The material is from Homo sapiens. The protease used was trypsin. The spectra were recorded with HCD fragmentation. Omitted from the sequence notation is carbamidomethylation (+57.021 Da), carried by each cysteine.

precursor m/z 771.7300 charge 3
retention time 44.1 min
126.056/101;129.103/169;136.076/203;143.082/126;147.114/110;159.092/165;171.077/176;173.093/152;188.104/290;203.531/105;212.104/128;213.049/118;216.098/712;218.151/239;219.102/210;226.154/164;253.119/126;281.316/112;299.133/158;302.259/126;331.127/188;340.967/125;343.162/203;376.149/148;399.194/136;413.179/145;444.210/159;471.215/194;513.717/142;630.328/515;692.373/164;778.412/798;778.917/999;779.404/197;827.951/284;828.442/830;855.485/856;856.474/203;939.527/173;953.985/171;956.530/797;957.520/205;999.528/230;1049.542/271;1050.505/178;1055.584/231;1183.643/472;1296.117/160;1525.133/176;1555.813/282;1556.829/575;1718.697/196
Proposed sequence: NTTNDLVTAEAQVTPKPWEAK
Conf.: fairly high, 90%
Modified residues: none
Formula: C101H161N27O35
Calculated monoisotopic mass: 2312.1648 Da
Precursor mass error: +1.4 ppm
Matched intensity: 60%
Cleavages seen: 11 of 20
Protein match: RecQ-mediated genome instability protein 1 (RMI1, Q9H9A7)
Observed mass: 2312.168 Da
Stretches of unproven order: N1-T2, T3-L6, T8-A9, E10-A11, P15-K16, P17-E19
Labelled peaks:
126.056/101 "n/a";129.103/169 "y1-H2O";136.076/203 "n/a";143.082/126 "n/a";147.114/110 "y1";159.092/165 "imm. W";171.077/176 "n/a";173.093/152 "internal TA";188.104/290 "a2";203.531/105 "n/a";212.104/128 "n/a";213.049/118 "n/a";216.098/712 "b2";218.151/239 "y2";219.102/210 "n/a";226.154/164 "internal PK";253.119/126 "n/a";281.316/112 "n/a";299.133/158 "b3-H2O";302.259/126 "n/a";331.127/188 "internal TND";340.967/125 "n/a";343.162/203 "internal NDL";376.149/148 "n/a";399.194/136 "n/a";413.179/145 "b4-H2O";444.210/159 "internal TNDL";471.215/194 "n/a";513.717/142 "n/a";630.328/515 "y5";692.373/164 "y12++";778.412/798 "y14++";778.917/999 "y14++ 13C";779.404/197 "n/a";827.951/284 "y15++";828.442/830 "n/a";855.485/856 "y7";856.474/203 "n/a";939.527/173 "n/a";953.985/171 "n/a";956.530/797 "y8";957.520/205 "n/a";999.528/230 "n/a";1049.542/271 "y19++";1050.505/178 "n/a";1055.584/231 "y9";1183.643/472 "y10";1296.117/160 "n/a";1525.133/176 "n/a";1555.813/282 "y14";1556.829/575 "n/a";1718.697/196 "n/a"